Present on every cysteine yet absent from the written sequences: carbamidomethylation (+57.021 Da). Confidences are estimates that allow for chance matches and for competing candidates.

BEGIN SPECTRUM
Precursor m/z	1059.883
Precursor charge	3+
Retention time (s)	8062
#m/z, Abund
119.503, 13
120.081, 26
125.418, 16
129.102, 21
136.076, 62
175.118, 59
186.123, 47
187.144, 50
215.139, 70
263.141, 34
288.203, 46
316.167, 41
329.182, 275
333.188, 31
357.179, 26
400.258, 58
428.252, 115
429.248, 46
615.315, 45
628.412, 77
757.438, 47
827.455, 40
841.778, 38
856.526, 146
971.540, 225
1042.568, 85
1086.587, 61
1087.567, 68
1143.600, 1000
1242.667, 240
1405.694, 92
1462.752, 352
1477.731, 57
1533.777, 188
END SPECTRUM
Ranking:
1) TLNVPFAIADATSLTEAGYVGDDVENILLR (90%)
Formula: C141H225N35O48
Cleavages seen: 14 of 29
Source protein: ATP-dependent Clp protease ATP-binding subunit ClpX (clpX, P63789)
Location: 133-162
Taxon: Staphylococcus aureus
Observed mass: 3176.627 Da
Residues whose order the peaks leave open: T1-L2, P5-D10, A11-E16, G18-Y19, V24-E25, N26-L28
What each peak is: immonium F 120.081, immonium Y 136.076, y1 175.118, a2 187.144, b2 215.139, internal-YV 263.141, y2 288.203, internal-PFA 316.167, b3 329.182, internal-ENI 357.179, a4 400.258, b4 428.252, internal-PFAI 429.248, internal-PFAIAD 615.315, y5 628.412, y7 856.526, y8 971.540, b10 1042.568, y9 1086.587, y10 1143.600, y11 1242.667, y13 1462.752, y14 1533.777

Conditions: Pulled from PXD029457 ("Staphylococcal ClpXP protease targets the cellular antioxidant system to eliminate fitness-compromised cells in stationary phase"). The origin of the sample is Staphylococcus aureus. The study asks how Staphylococcus aureus maintains population fitness in stationary phase after growth with excess glucose, proposing that acetate-induced protein damage triggers ClpXP-dependent cell death by degrading antioxidant capacity. Proteomes of a clpP mutant and wild type were compared in stationary phase, with three biological replicates per group. Digested with trypsin. Recorded on Orbitrap Fusion Lumos.